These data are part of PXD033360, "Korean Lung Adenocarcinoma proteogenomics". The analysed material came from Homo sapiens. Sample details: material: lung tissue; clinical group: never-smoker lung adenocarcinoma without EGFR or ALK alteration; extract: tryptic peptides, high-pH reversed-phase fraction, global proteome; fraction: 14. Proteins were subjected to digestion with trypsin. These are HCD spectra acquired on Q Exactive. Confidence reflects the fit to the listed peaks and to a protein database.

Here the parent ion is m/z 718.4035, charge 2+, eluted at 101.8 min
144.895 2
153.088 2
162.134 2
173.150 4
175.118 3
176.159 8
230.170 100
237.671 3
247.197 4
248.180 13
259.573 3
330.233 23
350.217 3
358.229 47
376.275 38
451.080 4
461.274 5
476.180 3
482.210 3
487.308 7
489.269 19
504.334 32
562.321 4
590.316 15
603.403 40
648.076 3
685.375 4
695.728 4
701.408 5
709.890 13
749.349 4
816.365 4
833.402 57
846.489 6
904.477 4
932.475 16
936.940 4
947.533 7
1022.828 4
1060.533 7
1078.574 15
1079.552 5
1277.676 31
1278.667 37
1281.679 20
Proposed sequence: (+229.16)-QMTQDVQK(+229.16)
Match probability: 0.99
Also possible: -
Modifications: a TMT 6/10/11-plex tag on the N-terminus and a TMT 6/10/11-plex tag on K8; Mass error: +1.3 ppm; Bond coverage: 6 of 7; Source protein: ATP-dependent 6-phosphofructokinase, platelet type (PFKP, Q01813); Location: 362-369; Precursor neutral mass: 1434.792 Da; Peptide ends: one end was not made by the enzyme; Stretches of unproven order: Q4-D5
Peak annotations:
144.895 2 n/a
153.088 2 n/a
162.134 2 n/a
173.150 4 n/a
175.118 3 n/a
176.159 8 n/a
230.170 100 intact tag
237.671 3 n/a
247.197 4 n/a
248.180 13 n/a
259.573 3 n/a
330.233 23 a_1
350.217 3 n/a
358.229 47 b_1
376.275 38 y_1
451.080 4 n/a
461.274 5 a_2
476.180 3 int. MTQD
482.210 3 n/a
487.308 7 y_2-NH3
489.269 19 b_2
504.334 32 y_2
562.321 4 a_3
590.316 15 b_3
603.403 40 y_3
648.076 3 n/a
685.375 4 n/a
695.728 4 n/a
701.408 5 y_4-NH3
709.890 13 p-NH3++
749.349 4 n/a
816.365 4 n/a
833.402 57 b_5
846.489 6 y_5
904.477 4 a_6
932.475 16 b_6
936.940 4 n/a
947.533 7 y_6
1022.828 4 n/a
1060.533 7 b_7
1078.574 15 y_7
1079.552 5 n/a
1277.676 31 n/a
1278.667 37 n/a
1281.679 20 n/a